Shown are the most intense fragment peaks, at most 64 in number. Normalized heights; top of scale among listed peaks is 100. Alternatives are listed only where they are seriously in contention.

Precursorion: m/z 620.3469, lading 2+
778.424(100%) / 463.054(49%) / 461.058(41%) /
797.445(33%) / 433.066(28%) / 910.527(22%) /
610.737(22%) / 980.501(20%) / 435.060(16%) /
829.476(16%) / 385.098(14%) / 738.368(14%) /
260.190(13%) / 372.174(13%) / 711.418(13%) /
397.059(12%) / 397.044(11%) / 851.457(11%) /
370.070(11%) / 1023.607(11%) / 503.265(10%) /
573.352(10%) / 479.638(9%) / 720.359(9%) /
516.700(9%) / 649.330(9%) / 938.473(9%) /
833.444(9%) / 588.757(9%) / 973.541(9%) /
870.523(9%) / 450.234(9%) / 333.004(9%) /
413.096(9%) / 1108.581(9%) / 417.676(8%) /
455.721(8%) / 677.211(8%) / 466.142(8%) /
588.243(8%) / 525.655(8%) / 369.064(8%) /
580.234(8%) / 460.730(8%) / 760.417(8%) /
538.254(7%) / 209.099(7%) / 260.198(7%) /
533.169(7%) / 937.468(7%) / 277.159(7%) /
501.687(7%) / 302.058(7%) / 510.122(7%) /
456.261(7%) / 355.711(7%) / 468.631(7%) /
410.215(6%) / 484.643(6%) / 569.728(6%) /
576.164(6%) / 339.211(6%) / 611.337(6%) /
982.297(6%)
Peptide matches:
1. ESLLSHAIELK (0.99)
Molecular formula: C55H94N14O18; Error: -6.3 ppm; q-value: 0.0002; Source protein: Phospholipase A-2-activating protein (PLAA, A7Z055); Location: 682-692; Stretches of unproven order: E1-S2, L10-K11
Fragment ions:
260.198,y2
573.352,y5
355.711,y6^2
797.445,y7
910.527,y8
1023.607,y9
738.368,b7
851.457,b8
980.501,b9
649.330,b6-H2O
720.359,b7-H2O
833.444,b8-H2O
611.337,precursor-H2O^2

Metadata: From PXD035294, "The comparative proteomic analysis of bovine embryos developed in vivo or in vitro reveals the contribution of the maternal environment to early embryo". The biological material was derived from Bos taurus. Digestion: trypsin. Instrument used: timsTOF.